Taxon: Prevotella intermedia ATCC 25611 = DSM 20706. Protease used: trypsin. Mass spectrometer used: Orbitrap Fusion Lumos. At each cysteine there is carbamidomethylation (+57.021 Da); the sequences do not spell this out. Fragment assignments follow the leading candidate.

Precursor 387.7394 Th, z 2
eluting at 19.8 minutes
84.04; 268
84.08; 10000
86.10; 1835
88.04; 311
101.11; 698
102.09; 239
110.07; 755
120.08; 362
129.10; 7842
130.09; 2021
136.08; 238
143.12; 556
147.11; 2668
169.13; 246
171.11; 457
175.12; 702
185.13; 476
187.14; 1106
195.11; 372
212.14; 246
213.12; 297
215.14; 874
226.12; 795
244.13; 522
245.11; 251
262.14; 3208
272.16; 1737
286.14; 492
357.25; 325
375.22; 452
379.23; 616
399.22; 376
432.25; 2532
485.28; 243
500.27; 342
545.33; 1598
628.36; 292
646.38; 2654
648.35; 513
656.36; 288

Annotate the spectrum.
84.08: K-NH3 immonium
86.10: L/I immonium
88.04: D immonium
101.11: a1
129.10: y1-H2O
130.09: y1-NH3
147.11: y1
212.14: b2-H2O
213.12: b2-NH3
244.13: y2-H2O
245.11: y2-NH3
262.14: y2
272.16: int TIG
286.14: int GID
375.22: y3
379.23: p-NH3 2+
399.22: int IGID
432.25: y4
545.33: y5
628.36: b6
646.38: y6

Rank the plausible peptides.
- KTIGIDK, very high

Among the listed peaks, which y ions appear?
y1, y2, y3, y4, y5 and y6.

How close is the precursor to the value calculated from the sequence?
The expected m/z is 387.7396, making the error -0.6 ppm.

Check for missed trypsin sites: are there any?
1 altogether: after K1.